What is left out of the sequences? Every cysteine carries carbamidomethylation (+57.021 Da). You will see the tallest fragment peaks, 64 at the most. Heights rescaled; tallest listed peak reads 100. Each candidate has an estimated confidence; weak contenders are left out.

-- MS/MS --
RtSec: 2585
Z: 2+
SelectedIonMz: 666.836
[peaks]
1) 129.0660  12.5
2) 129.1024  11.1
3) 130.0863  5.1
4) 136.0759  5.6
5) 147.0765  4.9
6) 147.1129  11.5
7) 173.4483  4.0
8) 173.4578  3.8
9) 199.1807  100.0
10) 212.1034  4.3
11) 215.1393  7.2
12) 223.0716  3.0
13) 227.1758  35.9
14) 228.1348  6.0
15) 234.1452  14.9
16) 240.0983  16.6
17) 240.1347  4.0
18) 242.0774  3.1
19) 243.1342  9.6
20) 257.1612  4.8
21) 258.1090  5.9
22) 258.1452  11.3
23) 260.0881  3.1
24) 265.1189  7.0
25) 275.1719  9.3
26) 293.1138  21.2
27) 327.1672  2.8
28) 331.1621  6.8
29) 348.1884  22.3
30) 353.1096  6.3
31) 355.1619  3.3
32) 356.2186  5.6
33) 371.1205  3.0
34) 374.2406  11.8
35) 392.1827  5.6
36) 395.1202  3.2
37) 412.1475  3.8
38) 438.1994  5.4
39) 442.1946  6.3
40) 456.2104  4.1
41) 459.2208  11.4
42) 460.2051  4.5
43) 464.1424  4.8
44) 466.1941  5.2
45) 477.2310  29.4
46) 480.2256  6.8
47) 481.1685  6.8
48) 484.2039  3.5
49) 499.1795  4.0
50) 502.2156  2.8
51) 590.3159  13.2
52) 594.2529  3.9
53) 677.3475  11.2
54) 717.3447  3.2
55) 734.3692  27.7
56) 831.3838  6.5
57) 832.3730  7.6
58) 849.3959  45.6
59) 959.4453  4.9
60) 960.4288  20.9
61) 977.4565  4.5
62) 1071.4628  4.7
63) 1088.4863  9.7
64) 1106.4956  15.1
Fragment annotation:
- y1, 147.1129
- y2, 234.1452
- y3, 348.1884
- y4, 477.2310
- y5, 590.3159
- y6, 677.3475
- y7, 734.3692
- y8, 849.3959
- y9, 977.4565
- y10, 1106.4956
- b2, 227.1758
- b3, 356.2186
- y1-H2O, 129.1024
- y1-NH3, 130.0863
- y3-NH3, 331.1621
- y4-H2O, 459.2208
- y4-NH3, 460.2051
- y7-NH3, 717.3447
- y8-H2O, 831.3838
- y8-NH3, 832.3730
- y9-H2O, 959.4453
- y9-NH3, 960.4288
- y9-H2O++, 480.2256
- y10-H2O, 1088.4863
- a2, 199.1807
- IE-CO internal, 215.1393
- EQ-H2O internal, 240.0983
- GSI-H2O internal, 240.1347
- N(+0.98)GS-H2O internal, 242.0774
- IE internal, 243.1342
- EQ internal, 258.1090
- GSI internal, 258.1452
- N(+0.98)GS internal, 260.0881
Top hit: LIEQN(+0.98)GSIENSK
ID confidence: 99%
Also possible: none in contention
Intensity explained: 74% | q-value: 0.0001 | Observed mass: 1331.657 Da | Stretches of unproven order: none

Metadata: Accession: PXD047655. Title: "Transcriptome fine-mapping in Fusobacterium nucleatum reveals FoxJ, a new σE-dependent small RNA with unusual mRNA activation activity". The sample derives from Fusobacterium nucleatum subsp. nucleatum ATCC 23726. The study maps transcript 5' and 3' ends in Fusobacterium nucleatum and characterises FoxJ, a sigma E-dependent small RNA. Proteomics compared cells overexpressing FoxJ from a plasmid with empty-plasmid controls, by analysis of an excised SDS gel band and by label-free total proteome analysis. Protein digestion was performed with trypsin. Spectra were acquired by HCD fragmentation; the instrument was Orbitrap Fusion.